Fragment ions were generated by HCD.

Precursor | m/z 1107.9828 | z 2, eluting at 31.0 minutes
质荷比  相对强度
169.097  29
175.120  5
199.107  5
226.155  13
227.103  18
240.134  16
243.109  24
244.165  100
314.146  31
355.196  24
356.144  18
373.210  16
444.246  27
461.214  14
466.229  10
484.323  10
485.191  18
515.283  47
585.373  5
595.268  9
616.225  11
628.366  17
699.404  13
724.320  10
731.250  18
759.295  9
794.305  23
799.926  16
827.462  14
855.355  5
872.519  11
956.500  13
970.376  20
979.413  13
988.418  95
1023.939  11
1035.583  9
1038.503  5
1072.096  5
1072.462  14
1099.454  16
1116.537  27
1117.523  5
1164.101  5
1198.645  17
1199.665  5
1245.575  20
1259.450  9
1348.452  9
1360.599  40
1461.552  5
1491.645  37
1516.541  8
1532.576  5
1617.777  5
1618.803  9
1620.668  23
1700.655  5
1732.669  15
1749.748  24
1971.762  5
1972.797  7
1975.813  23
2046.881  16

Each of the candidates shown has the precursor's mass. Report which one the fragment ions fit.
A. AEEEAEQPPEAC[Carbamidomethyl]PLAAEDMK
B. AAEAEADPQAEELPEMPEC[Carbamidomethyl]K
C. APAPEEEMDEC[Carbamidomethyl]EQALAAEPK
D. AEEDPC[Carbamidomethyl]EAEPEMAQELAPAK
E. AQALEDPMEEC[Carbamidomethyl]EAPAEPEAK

C (APAPEEEMDEC[Carbamidomethyl]EQALAAEPK).

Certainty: firm
Matched peaks: b2+ 169.097, internal PE-CO 199.107, y2-H2O+ 226.155, internal PE 227.103, b3+ 240.134, y2+ 244.165, y3-H2O+ 355.196, internal PEE 356.144, y3+ 373.210, y4+ 444.246, b5+ 466.229, internal PEEE 485.191, y5+ 515.283, b6+ 595.268, internal PEEEM 616.225, y6+ 628.366, y7+ 699.404, b7+ 724.320, internal PEEEMD 731.250, y8+ 827.462, b8+ 855.355, y9+ 956.500, b9+ 970.376, y17-H2O++ 979.413, y17++ 988.418, y18++ 1023.939, y19++ 1072.462, prec-NH3++ 1099.454, y10+ 1116.537, y11+ 1245.575, b11+ 1259.450, y12+ 1360.599, y13+ 1491.645, b13+ 1516.541, y14+ 1620.668, b15+ 1700.655, y15+ 1749.748, b18+ 1971.762, y17+ 1975.813, y18+ 2046.881